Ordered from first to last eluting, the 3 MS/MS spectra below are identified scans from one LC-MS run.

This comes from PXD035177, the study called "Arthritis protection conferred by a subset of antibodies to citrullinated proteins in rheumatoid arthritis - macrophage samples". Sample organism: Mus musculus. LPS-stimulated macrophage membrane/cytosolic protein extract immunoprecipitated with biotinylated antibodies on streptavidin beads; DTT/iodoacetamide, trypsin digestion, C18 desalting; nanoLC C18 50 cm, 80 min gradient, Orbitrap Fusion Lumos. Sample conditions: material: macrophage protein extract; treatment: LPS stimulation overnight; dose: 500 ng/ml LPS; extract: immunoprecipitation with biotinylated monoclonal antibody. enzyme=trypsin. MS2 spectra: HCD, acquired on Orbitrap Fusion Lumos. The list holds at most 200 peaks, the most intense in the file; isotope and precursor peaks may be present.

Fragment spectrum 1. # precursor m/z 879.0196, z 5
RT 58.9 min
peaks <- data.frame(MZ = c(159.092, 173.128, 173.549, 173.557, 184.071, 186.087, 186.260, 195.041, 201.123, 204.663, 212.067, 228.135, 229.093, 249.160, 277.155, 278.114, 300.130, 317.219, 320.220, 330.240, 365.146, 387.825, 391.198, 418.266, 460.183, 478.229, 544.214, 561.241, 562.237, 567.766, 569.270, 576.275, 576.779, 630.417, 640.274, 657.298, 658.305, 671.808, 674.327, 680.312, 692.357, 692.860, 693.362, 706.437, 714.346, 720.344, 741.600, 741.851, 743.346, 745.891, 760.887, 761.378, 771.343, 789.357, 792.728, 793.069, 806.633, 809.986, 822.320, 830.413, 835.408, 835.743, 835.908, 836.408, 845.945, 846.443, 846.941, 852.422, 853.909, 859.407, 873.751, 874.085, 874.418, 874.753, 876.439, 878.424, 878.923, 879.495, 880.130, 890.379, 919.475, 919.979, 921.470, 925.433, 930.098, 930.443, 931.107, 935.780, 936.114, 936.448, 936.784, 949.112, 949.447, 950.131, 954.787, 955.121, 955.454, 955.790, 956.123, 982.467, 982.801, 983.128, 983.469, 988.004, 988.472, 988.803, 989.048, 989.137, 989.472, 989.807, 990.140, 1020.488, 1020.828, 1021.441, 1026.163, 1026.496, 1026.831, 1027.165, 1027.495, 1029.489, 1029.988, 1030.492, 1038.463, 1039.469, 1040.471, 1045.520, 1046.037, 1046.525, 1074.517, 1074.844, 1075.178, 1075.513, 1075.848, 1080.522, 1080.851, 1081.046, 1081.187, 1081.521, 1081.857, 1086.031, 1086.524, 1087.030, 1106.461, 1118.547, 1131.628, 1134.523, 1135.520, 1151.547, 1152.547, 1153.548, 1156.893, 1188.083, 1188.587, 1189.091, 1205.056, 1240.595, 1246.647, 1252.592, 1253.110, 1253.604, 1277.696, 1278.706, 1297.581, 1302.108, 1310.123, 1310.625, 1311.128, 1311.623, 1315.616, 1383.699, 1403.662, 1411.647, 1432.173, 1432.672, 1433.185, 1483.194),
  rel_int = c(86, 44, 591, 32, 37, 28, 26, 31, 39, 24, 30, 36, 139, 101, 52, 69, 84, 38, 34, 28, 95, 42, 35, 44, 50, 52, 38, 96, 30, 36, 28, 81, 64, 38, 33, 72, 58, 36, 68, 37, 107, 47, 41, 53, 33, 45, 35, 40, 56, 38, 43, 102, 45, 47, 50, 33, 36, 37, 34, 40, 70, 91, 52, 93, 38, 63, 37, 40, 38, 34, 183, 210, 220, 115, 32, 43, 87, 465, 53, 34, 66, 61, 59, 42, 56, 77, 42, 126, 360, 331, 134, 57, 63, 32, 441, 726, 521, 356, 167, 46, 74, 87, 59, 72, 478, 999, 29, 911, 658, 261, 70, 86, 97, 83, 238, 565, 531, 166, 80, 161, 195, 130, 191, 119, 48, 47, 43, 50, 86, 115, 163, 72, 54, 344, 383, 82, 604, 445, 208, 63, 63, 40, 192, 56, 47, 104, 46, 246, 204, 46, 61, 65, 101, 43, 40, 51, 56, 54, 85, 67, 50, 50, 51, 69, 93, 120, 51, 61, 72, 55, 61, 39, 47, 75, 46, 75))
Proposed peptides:
1. NNANFLSYNIYLTGWDESQAN(deam)HFAVHHDEEKDVITGLK: 95%
Marked peaks:
imm W	159.092
internal NA	186.087
y4-NH3^2	201.123
b2-NH3	212.067
internal NI	228.135
b2	229.093
internal IY-CO	249.160
internal IY	277.155
internal YN	278.114
b3	300.130
y3	317.219
internal SYN	365.146
internal YNI	391.198
y4	418.266
internal TGWD	460.183
internal LSYN	478.229
b5-NH3	544.214
b5	561.241
y6	630.417
b6-NH3	657.298
b6-NH3 isotope	658.305
b6	674.327
y12^2	692.357
y12^2 isotope	692.860
y12^2 2nd isotope	693.362
b7-H2O	743.346
y13^2	760.887
y21^3	792.728
y21^3 isotope	793.069
y15^2	845.945
y15^2 isotope	846.443
y15^2 2nd isotope	846.941
y16^2	919.475
y16^2 isotope	919.979
y24^3	936.114
y24^3 isotope	936.448
y24^3 2nd isotope	936.784
y17^2	988.004
y26^3	988.803
y26^3 isotope	989.137
y26^3 2nd isotope	989.472
y26^3 3rd isotope	989.807
b9-NH3	1021.441
y27^3	1026.496
y27^3 isotope	1026.831
y27^3 2nd isotope	1027.165
y27^3 3rd isotope	1027.495
b9	1038.463
b9 isotope	1039.469
b9 2nd isotope	1040.471
y18^2	1045.520
y19^2	1081.046
y29^3	1118.547
y10	1131.628
b10-NH3	1134.523
b10-NH3 isotope	1135.520
b10	1151.547
b10 isotope	1152.547
b10 2nd isotope	1153.548
y11	1246.647
y22^2	1253.110
y22^2 isotope	1253.604
b11-NH3	1297.581
y23-NH3^2	1302.108
y12	1383.699
y24^2	1403.662
y25^2	1432.173
y25^2 isotope	1432.672
y25^2 2nd isotope	1433.185

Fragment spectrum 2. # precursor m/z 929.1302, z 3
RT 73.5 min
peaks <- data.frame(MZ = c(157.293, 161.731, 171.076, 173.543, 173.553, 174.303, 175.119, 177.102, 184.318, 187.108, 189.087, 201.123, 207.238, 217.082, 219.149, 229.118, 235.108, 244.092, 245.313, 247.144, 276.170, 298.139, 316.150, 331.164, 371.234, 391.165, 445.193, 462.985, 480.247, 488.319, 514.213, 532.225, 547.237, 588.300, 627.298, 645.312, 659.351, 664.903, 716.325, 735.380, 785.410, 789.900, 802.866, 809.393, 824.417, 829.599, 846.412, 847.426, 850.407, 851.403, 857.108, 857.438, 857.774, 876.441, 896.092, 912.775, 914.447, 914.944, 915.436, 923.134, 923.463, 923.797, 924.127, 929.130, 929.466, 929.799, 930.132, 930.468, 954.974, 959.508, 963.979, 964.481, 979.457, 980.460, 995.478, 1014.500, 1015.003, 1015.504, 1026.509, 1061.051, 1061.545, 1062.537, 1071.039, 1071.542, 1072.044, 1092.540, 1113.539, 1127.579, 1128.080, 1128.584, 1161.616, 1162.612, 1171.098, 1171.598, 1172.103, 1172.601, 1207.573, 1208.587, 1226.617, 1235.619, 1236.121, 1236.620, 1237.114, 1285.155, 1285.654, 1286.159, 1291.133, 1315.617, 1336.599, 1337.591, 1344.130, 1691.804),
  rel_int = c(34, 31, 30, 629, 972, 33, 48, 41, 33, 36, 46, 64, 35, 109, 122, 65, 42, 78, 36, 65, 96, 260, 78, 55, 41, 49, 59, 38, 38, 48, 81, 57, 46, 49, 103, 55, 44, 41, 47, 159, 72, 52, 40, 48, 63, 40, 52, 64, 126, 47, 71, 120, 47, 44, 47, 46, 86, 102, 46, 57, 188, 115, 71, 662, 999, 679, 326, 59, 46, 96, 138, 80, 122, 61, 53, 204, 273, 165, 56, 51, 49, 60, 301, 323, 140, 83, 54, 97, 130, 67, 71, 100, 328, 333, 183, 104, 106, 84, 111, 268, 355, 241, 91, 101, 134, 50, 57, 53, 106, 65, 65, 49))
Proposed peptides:
1. DTVESLITVVEKLEDLEDC(cam)SVLTR plus a sodium ion in place of a proton (+21.982 Da), site not determined: 90%
Marked peaks:
y1	175.119
internal SV	187.108
a2	189.087
internal TV	201.123
b2	217.082
internal VE	229.118
y2	276.170
b3-H2O	298.139
b3	316.150
y3-H2O	371.234
b4	445.193
y4	488.319
b5-H2O	514.213
b5	532.225
b6-H2O	627.298
b6	645.312
y6	735.380
b15^2	847.426
y7	850.407
y7 isotope	851.403
y22^3	857.108
y22^3 isotope	857.438
y22^3 2nd isotope	857.774
y15^2	914.447
y15^2 isotope	914.944
p-H2O^3	923.134
p-NH3^3	923.463
p-NH3^3 isotope	923.797
p-NH3^3 2nd isotope	924.127
p^3	929.130
p^3 isotope	929.466
p^3 2nd isotope	929.799
p^3 3rd isotope	930.132
y16-H2O^2	954.974
y16^2	963.979
y16^2 isotope	964.481
y8	979.457
y8 isotope	980.460
y17^2	1014.500
y17^2 isotope	1015.003
y17^2 2nd isotope	1015.504
y18-NH3^2	1062.537
y18^2	1071.039
y18^2 isotope	1071.542
y18^2 2nd isotope	1072.044
y9	1092.540
y19^2	1127.579
y19^2 isotope	1128.080
y19^2 2nd isotope	1128.584
y20^2	1171.098
y20^2 isotope	1171.598
y20^2 2nd isotope	1172.103
y20^2 3rd isotope	1172.601
y10	1207.573
y21-H2O^2	1226.617
y21^2	1235.619
y21^2 isotope	1236.121
y21^2 2nd isotope	1236.620
y21^2 3rd isotope	1237.114
y22^2	1285.155
y22^2 isotope	1285.654
y22^2 2nd isotope	1286.159
y11	1336.599
y11 isotope	1337.591

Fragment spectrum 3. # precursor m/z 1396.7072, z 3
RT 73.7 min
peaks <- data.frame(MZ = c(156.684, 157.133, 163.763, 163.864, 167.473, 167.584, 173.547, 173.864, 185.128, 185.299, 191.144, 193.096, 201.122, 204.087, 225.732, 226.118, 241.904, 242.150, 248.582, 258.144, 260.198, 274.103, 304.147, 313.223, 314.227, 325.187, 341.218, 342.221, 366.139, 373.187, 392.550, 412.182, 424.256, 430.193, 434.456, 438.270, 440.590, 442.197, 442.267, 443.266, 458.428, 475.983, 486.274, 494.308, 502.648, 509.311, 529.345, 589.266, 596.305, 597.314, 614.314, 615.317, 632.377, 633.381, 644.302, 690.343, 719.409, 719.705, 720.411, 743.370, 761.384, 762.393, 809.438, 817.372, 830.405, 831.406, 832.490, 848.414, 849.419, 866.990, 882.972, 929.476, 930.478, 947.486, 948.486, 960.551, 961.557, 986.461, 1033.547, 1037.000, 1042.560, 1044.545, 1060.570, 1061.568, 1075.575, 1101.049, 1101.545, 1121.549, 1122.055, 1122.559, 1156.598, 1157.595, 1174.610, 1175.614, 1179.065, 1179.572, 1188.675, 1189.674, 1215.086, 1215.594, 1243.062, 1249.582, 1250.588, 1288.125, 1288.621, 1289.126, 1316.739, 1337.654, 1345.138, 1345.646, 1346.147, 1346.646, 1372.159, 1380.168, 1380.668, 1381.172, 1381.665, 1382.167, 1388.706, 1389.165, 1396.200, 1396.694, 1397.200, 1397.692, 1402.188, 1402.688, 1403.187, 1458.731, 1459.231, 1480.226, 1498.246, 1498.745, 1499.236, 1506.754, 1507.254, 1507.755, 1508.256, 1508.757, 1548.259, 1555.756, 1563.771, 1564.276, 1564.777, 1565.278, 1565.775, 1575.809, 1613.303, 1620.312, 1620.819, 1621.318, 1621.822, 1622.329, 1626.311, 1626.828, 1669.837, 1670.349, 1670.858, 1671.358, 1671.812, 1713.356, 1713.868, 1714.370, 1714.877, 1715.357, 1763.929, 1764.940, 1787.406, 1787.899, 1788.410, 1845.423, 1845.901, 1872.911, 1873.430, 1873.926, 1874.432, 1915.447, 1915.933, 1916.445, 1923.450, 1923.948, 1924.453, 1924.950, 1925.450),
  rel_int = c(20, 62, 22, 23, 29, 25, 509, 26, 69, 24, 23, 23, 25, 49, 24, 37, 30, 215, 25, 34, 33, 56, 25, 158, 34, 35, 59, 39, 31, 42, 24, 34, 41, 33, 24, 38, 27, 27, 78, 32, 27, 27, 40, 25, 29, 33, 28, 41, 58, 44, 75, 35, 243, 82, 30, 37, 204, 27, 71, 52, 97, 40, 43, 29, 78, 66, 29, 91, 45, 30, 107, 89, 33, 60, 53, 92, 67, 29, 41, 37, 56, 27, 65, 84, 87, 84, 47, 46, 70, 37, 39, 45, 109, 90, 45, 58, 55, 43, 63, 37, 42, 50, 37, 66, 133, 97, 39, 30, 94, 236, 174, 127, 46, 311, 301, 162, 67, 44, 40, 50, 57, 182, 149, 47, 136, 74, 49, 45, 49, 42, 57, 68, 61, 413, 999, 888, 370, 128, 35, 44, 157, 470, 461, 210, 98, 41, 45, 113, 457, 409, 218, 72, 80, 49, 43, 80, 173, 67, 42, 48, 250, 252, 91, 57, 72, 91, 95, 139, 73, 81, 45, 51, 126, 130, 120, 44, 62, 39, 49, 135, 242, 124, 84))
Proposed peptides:
1. ALGVTGDFSVLNPLLNFADSFEDFGNEKLDQISPQFIK as its M+2 isotope: 98%
Marked peaks:
a2	157.133
b2	185.128
b3	242.150
internal GVT	258.144
y2	260.198
internal TGD	274.103
a4	313.223
a4 isotope	314.227
internal LNP	325.187
b4	341.218
internal PQF	373.187
b5-H2O	424.256
internal LNPL	438.270
b5	442.267
internal PQFI	486.274
b7-H2O	596.305
b7	614.314
b7 isotope	615.317
y5	632.377
y5 isotope	633.381
y6	719.409
y6 isotope	720.411
b8-H2O	743.370
b8	761.384
b8 isotope	762.393
b9-H2O	830.405
b9-H2O isotope	831.406
y7	832.490
b9	848.414
b9 isotope	849.419
b10-H2O	929.476
b10-H2O isotope	930.478
b10	947.486
b10 isotope	948.486
y8	960.551
y8 isotope	961.557
b11-H2O	1042.560
b11	1060.570
b11 isotope	1061.568
y9	1075.575
y19^2	1121.549
y19^2 isotope	1122.055
y19^2 2nd isotope	1122.559
b12-H2O	1156.598
b12-NH3	1157.595
b12	1174.610
b12 isotope	1175.614
y20^2	1179.065
y20^2 isotope	1179.572
y10	1188.675
y10 isotope	1189.674
y22^2	1288.125
y22^2 isotope	1288.621
y22^2 2nd isotope	1289.126
y11	1316.739
y23^2	1345.138
y23^2 isotope	1345.646
y23^2 2nd isotope	1346.147
y23^2 3rd isotope	1346.646
y26-NH3^2	1498.246
y26-NH3^2 isotope	1498.745
y26-NH3^2 2nd isotope	1499.236
y26^2	1506.754
y26^2 isotope	1507.254
y26^2 2nd isotope	1507.755
y26^2 3rd isotope	1508.256
y27^2	1563.771
y27^2 isotope	1564.276
y27^2 2nd isotope	1564.777
y27^2 3rd isotope	1565.278
y28^2	1620.312
y28^2 isotope	1620.819
y28^2 2nd isotope	1621.318
y28^2 3rd isotope	1621.822
y29^2	1669.837
y29^2 isotope	1670.349
y29^2 2nd isotope	1670.858
y29^2 3rd isotope	1671.358
y30^2	1713.356
y30^2 isotope	1713.868
y30^2 2nd isotope	1714.370
y30^2 3rd isotope	1714.877
y15	1763.929
y15 isotope	1764.940
y33^2	1872.911
y34^2	1923.450
y34^2 isotope	1923.948
y34^2 2nd isotope	1924.453
y34^2 3rd isotope	1924.950